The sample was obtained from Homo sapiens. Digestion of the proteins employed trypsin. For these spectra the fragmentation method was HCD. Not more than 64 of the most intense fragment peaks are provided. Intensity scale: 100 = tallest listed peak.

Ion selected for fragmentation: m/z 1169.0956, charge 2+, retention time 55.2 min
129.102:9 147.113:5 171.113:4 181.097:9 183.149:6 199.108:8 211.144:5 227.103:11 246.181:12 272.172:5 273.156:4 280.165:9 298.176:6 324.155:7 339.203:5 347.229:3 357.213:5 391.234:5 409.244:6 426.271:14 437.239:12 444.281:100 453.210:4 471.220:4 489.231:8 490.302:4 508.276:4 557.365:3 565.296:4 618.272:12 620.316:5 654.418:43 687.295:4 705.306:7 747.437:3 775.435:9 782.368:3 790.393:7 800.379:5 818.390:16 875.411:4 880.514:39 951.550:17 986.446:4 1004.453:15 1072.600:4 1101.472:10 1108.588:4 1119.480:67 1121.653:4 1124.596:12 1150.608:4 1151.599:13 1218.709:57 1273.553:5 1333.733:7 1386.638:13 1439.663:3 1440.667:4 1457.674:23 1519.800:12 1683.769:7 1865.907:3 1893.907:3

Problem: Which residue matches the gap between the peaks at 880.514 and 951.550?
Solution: Observed 71.036, residue mass 71.037, matched to alanine (A).

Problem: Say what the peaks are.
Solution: y1 +K = 147.11 | y2 +V = 246.18 | y3 +T = 347.23 | y4 +P = 444.28 | y5 +L = 557.37 | y6 +P = 654.42 | y8 +PE = 880.51 | y9 +A = 951.55 | y11 +GL = 1121.65 | y12 +P = 1218.71 | y13 +D = 1333.73 | y15 +GE = 1519.80 | b3 +KGS = 273.16 | b5 +SE = 489.23 | b6 +E = 618.27 | b7 +S = 705.31 | b8 +L = 818.39 | b9 +G = 875.41 | b10 +E = 1004.45 | b11 +D = 1119.48 | b13 +PG = 1273.55 | b14 +L = 1386.64 | b15 +A = 1457.67 | b17 +PE = 1683.77 | b19 +PL = 1893.91 | y1-H2O = 129.10 | y4-H2O = 426.27 | b5-H2O = 471.22 | b7-H2O = 687.30 | b8-H2O = 800.38 | b10-H2O = 986.45 | b11-H2O = 1101.47 | b15-H2O = 1439.66 | a8 = 790.39 | a19 = 1865.91 | internal LG = 171.11 | internal PT-H2O = 181.10 | internal PL-CO = 183.15 | internal PT = 199.11 | internal PL = 211.14 | internal PE = 227.10 | internal PTV-H2O = 280.17 | internal PTV = 298.18 | internal PEP = 324.16 | internal PGLA = 339.20 | internal PLPT = 409.24 | internal PEPL = 437.24 | internal PGLAPE = 565.30 | b15-H2O 13C = 1440.67

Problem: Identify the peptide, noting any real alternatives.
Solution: KGSSEESLGEDPGLAPEPLPTVK - firm, 99%